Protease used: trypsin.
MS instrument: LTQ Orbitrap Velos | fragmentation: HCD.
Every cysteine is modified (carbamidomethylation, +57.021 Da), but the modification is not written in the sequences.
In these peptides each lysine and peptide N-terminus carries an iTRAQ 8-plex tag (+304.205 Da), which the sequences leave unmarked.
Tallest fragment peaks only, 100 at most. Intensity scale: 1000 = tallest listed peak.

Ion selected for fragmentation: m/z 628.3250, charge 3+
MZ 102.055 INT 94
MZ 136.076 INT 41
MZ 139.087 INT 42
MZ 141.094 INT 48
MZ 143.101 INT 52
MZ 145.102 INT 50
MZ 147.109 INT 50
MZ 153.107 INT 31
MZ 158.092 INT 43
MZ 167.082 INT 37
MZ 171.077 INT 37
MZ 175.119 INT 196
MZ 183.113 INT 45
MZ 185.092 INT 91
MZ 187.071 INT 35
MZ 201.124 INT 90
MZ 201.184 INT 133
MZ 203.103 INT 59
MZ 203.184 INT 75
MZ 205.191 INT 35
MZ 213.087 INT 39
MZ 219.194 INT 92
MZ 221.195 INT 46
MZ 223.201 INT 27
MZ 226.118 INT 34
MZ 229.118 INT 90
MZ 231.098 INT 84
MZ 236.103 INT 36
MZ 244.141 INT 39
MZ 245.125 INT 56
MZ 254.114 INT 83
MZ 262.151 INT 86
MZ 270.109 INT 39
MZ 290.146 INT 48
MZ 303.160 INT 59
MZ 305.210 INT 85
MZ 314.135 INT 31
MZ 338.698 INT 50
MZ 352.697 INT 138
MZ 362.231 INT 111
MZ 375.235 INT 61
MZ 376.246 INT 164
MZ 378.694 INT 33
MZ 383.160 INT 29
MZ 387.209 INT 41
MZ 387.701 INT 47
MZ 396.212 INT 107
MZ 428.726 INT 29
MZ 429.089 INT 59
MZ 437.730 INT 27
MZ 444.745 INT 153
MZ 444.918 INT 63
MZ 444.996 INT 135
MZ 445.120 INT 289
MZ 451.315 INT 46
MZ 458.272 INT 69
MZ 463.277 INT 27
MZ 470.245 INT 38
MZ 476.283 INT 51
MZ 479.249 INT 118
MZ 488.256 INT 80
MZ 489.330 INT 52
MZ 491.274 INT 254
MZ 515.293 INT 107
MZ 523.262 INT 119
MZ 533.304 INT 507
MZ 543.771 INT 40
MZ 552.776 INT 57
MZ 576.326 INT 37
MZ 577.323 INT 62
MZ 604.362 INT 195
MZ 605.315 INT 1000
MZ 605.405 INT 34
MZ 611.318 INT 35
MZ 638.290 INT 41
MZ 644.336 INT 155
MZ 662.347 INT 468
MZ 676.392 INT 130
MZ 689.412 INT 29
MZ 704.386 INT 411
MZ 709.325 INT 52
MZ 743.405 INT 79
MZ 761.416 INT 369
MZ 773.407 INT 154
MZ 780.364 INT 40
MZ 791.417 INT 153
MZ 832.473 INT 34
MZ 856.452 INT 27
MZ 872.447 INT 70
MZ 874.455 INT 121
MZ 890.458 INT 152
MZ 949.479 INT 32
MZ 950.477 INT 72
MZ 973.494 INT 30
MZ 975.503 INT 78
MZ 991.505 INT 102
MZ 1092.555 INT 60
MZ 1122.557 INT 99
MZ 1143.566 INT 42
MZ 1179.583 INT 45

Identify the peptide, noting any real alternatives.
{"GENVSTTEVEGTLSR": 0.99}

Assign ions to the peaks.
102.055 -> imm E; 158.092 -> y1-NH3; 175.119 -> y1; 183.113 -> LS-H2O internal; 185.092 -> TT-H2O internal; 187.071 -> EG internal; 201.124 -> LS internal; 203.103 -> TT internal; 213.087 -> TE-H2O internal; 229.118 -> EV internal; 231.098 -> TE internal; 244.141 -> y2-H2O; 245.125 -> y2-NH3; 262.151 -> y2; 305.210 -> intact tag; 362.231 -> b1; 375.235 -> y3; 458.272 -> y4-H2O; 463.277 -> a2; 476.283 -> y4; 491.274 -> b2; 515.293 -> y5-H2O; 533.304 -> y5; 577.323 -> a3; 605.315 -> b3; 644.336 -> y6-H2O; 662.347 -> y6; 676.392 -> a4; 704.386 -> b4; 743.405 -> y7-H2O; 761.416 -> y7; 773.407 -> b5-H2O; 791.417 -> b5; 872.447 -> y8-H2O; 874.455 -> b6-H2O; 890.458 -> y8; 973.494 -> y9-H2O; 975.503 -> b7-H2O; 991.505 -> y9; 1092.555 -> y10; 1122.557 -> b8; 1179.583 -> y11

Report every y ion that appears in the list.
y1, y2, y3, y4, y5, y6, y7, y8, y9, y10 and y11.

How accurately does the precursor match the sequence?
Theoretical m/z = 628.3268, thus error = -2.9 ppm.

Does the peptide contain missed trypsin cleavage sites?
No, none.

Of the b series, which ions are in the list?
b1, b2, b3, b4, b5 and b8.